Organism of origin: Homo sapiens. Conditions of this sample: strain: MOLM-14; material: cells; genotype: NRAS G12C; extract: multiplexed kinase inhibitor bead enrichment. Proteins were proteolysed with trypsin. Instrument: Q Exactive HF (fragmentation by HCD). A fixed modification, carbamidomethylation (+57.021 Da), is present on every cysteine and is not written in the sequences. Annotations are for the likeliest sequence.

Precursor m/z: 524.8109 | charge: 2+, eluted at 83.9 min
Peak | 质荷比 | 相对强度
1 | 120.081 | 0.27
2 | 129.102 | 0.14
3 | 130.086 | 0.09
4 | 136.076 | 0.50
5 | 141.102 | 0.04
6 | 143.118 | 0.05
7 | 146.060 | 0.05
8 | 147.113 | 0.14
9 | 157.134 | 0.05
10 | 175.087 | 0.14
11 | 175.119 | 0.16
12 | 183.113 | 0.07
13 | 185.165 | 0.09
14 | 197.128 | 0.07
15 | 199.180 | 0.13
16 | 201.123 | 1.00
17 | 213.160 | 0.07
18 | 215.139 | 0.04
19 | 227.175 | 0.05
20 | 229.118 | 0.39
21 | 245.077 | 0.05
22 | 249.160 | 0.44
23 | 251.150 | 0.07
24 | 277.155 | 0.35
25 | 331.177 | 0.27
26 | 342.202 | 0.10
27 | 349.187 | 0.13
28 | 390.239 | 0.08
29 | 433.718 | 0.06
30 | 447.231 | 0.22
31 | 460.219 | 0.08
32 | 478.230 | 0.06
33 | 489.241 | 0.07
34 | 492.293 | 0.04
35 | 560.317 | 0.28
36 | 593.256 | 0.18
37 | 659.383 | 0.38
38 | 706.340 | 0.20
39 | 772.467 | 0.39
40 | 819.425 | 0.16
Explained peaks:
- y1 +R, 175.12
- y4 +GSQ, 447.23
- y5 +L, 560.32
- y6 +V, 659.38
- y7 +I, 772.47
- b2 +YL, 277.16
- b3 +I, 390.24
- a2, 249.16
- imm Y, 136.08
Best hit: YLIVLGSQR
Confidence: high
Alternative assignments: none found
PTMs: none | Precursor mass error: -0.4 ppm | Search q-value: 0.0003 | Source protein: Pyridoxal kinase (PDXK, O00764) | Position in protein: 198-206 | Taxon: Homo sapiens | Cleavage: one end was not made by the enzyme